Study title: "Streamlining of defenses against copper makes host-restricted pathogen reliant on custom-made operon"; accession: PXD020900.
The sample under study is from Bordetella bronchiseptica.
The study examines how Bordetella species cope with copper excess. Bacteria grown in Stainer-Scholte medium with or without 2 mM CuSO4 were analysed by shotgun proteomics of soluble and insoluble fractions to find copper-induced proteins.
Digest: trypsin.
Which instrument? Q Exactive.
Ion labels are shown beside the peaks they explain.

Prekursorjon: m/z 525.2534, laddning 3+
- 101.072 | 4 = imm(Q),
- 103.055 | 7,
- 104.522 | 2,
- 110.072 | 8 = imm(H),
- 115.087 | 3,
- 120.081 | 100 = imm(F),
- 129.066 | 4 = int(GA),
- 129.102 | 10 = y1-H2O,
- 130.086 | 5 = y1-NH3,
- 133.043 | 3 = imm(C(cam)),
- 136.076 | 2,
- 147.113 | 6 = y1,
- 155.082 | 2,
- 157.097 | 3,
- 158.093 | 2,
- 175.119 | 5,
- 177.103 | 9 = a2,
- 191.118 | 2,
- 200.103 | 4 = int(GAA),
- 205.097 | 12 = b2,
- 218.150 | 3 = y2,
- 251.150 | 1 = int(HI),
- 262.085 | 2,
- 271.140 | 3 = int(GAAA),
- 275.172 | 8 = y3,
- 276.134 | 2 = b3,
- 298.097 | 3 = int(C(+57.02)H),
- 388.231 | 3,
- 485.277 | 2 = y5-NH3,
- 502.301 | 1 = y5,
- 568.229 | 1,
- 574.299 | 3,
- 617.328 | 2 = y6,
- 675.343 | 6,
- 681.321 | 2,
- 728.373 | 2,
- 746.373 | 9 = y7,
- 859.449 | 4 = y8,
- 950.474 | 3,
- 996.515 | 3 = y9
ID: FGAAAC(+57.02)HIEDQVGAK
Conf.: 99%
Modifications: carbamidomethylation on C6
Elemental formula: C67H104N20O22S
Calculated mass: 1572.7355 Da
Intensity explained: 81%
Bond coverage: 10 of 14
Source protein: 2-methylisocitrate lyase (prpB, A0ABR4RKH4)
Species: Bordetella bronchiseptica
Measured neutral mass: 1572.738 Da
Residues whose order the peaks leave open: F1-G2, A4-C6, Q11-V12
Likely also present: VGFATADNVR (2+, m/z 525.27): b2 at 157.097, y1 at 175.119, y3 at 388.231, y5 at 574.299, y6 at 675.343, y9 at 950.474